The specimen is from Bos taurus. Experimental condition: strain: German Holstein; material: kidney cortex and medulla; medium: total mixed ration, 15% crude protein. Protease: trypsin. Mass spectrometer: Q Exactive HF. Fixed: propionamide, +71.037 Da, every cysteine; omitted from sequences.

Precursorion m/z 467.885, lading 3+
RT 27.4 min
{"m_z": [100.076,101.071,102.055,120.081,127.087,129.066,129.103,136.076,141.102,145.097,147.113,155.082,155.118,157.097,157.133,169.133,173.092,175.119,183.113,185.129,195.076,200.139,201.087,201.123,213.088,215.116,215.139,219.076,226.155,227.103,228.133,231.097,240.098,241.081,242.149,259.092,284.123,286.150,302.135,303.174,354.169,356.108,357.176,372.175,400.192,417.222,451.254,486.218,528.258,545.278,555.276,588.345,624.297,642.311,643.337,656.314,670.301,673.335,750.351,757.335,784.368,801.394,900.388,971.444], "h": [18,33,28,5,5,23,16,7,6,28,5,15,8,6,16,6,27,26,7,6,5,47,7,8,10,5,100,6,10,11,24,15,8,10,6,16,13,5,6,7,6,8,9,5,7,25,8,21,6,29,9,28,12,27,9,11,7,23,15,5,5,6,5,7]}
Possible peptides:
#1 ATEEDPKEAESPV, probability 0.90
Modifications: none
Formula: C58H92N14O26
Matched intensity: 34%
From protein: Monocarboxylate transporter 1 (SLC16A1, Q3MHW6)
Organism: Bos taurus
Precursor neutral mass: 1400.633 Da
Fragment annotation: y2 = 215.139, b2 = 173.092, b3 = 302.135, b8 = 900.388, b9 = 971.444, b9²⁺ = 486.218, y1-H2O = 100.076, b2-H2O = 155.082, b3-H2O = 284.123, a2 = 145.097, internal PKEAE = 555.276, internal PKEAES = 642.311, Imm-E = 102.055
Probably mixed in: NIEELQQQNQR, 3+, precursor 467.24. Ions: y1 = 175.119, b2 = 228.133, b3 = 357.176, y3 = 417.222, y4 = 545.278, y5 = 673.335, y6 = 801.394